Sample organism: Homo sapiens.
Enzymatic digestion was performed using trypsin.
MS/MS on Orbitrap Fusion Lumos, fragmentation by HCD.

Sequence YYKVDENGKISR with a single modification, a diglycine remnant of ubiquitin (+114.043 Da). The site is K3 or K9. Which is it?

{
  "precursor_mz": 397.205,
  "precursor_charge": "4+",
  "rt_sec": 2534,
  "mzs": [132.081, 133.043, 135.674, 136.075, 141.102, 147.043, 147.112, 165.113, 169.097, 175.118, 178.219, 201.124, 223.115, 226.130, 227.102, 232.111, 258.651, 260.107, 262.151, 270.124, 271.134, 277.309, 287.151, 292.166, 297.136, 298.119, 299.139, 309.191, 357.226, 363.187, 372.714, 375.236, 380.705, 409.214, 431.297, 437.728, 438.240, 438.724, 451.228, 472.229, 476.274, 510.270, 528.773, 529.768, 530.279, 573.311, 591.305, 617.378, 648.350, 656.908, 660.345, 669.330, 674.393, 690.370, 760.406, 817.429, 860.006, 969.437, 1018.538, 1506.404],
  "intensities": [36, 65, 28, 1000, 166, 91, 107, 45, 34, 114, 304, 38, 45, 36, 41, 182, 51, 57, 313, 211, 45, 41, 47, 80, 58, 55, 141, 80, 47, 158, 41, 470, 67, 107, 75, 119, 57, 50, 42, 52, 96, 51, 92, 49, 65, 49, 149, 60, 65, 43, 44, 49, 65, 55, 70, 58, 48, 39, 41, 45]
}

The modification sits at K9, so the peptide is YYKVDENGK[GG]ISR. The modification must be on K9, not on K3, to fit y4^2 at 309.191, y4 at 617.378 and b5 at 669.330.

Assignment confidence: 0.99
Matched peaks:
m/z 175.118: y1 +R
m/z 262.151: y2 +S
m/z 375.236: y3 +I
m/z 617.378: y4 +K[GG]
m/z 309.191: y4^2
m/z 674.393: y5 +G
m/z 669.330: b5
m/z 969.437: b8 +ENG
m/z 357.226: y3-18
m/z 299.139: a2
m/z 136.075: Imm-Y